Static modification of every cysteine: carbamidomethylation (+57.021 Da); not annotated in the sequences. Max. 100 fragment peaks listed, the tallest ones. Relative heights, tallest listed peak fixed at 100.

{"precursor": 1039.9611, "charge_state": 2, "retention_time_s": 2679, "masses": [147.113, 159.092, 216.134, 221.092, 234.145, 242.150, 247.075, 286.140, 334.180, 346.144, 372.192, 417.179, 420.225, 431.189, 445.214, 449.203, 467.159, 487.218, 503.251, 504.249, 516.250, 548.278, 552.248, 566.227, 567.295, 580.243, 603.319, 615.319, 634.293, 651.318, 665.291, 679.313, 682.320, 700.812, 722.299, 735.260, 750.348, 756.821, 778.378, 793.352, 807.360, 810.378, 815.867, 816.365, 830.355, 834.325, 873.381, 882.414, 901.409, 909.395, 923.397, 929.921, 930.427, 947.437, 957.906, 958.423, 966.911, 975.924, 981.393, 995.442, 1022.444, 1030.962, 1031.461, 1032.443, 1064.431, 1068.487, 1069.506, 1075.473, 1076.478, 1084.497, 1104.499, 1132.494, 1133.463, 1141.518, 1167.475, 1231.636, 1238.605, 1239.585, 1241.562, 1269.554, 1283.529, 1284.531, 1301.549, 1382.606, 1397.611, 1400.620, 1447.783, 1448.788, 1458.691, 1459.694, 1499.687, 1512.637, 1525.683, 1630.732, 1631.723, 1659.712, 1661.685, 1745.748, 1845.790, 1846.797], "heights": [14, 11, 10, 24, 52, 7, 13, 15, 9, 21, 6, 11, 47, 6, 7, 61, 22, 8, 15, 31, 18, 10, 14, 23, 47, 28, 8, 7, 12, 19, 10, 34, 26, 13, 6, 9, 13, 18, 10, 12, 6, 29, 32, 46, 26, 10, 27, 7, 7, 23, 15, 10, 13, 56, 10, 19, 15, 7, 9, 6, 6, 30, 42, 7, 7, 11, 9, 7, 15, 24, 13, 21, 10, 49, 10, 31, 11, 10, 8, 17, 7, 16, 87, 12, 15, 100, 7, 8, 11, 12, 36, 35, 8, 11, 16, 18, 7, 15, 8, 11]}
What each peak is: 147.11 is y1, 159.09 is imm(W), 216.13 is y2-H2O, 221.09 is b2, 234.15 is y2, 247.08 is internal-DM, 286.14 is internal-GID, 334.18 is b3, 346.14 is internal-DMV, 417.18 is internal-GIDM, 420.23 is y3, 431.19 is b4-H2O, 445.21 is internal-DMVV, 449.20 is b4, 552.25 is a5, 567.30 is y4, 580.24 is b5, 651.32 is a6, 665.29 is y5-NH3, 679.31 is b6, 682.32 is y5, 700.81 is y11(2+), 750.35 is y12(2+), 756.82 is b13(2+), 778.38 is b7, 793.35 is y6-NH3, 807.36 is y13-NH3(2+), 810.38 is y6, 815.87 is y13(2+), 816.37 is y13(2+) isotope, 830.36 is b14(2+), 873.38 is y14(2+), 923.40 is b15(2+), 929.92 is y15(2+), 930.43 is y15(2+) isotope, 947.44 is y7, 957.91 is b16-H2O(2+), 958.42 is b16-H2O(2+) isotope, 966.91 is b16(2+), 995.44 is b9, 1030.96 is prec-H2O(2+), 1031.46 is prec-NH3(2+), 1084.50 is y8, 1104.50 is a10, 1132.49 is b10, 1141.52 is y9, 1241.56 is a11, 1269.55 is b11, 1283.53 is y10-H2O, 1284.53 is y10-NH3, 1301.55 is y10, 1382.61 is y11-H2O, 1397.61 is b12, 1400.62 is y11, 1499.69 is y12, 1512.64 is b13, 1630.73 is y13, 1631.72 is a14, 1659.71 is b14, 1745.75 is y14, 1845.79 is b15, 1846.80 is b15 isotope
Top hit: YGIDMVVCGHHQDFWSK
Estimated confidence: 99%
Other possibilities: n/a
Monoisotopic mass: 2077.9139 Da
Precursor mass error: -3.0 ppm
Backbone bonds with an ion: 15 of 16
From protein: Universal stress protein A (uspA, P60004)
Protein positions: 102-118
Protein's organism: Photorhabdus laumondii
Measured neutral mass: 2077.908 Da
Order taken from the database: Y1-G2

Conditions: Species sampled: Photorhabdus laumondii. Digestion: trypsin. Instrument used: Q Exactive.